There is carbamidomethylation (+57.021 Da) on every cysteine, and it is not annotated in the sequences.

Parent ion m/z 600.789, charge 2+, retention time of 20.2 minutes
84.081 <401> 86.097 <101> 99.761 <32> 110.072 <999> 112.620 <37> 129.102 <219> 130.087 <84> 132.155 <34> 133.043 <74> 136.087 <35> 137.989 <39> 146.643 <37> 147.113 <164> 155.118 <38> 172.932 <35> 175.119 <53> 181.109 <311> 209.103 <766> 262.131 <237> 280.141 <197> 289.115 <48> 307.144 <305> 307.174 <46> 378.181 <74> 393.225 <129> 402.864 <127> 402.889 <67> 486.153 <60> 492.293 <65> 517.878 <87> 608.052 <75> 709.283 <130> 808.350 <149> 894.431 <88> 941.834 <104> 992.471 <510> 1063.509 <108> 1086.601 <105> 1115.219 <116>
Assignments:
| m/z | ion |
|---|---|
| 147.113 | y1 |
| 307.144 | y2 |
| 378.181 | y3 |
| 709.283 | y6 |
| 808.350 | y7 |
| 992.471 | y9 |
| 1063.509 | y10 |
| 209.103 | b2 |
| 280.141 | b3 |
| 393.225 | b4 |
| 492.293 | b5 |
| 894.431 | b9 |
| 129.102 | y1-H2O |
| 130.087 | y1-NH3 |
| 262.131 | b3-H2O |
| 181.109 | a2 |
| 84.081 | immonium K-NH3 |
| 86.097 | immonium L/I |
| 110.072 | immonium H |
| 133.043 | immonium C(cam) |
Leading candidate: HAAIVSDEACK (0.99)
Mods: only the fixed ones
Formula: C49H81N15O18S
Bond coverage: 8 of 10
Residues the ladder does not order: S6-E8

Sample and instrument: The sample analysed here came from Schistosoma mansoni. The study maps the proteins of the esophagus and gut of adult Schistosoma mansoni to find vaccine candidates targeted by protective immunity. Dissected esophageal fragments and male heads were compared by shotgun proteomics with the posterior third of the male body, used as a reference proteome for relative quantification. Sample details: material: esophageal fragment; time: adult, 45 days after mouse infection. Proteins were proteolysed with trypsin.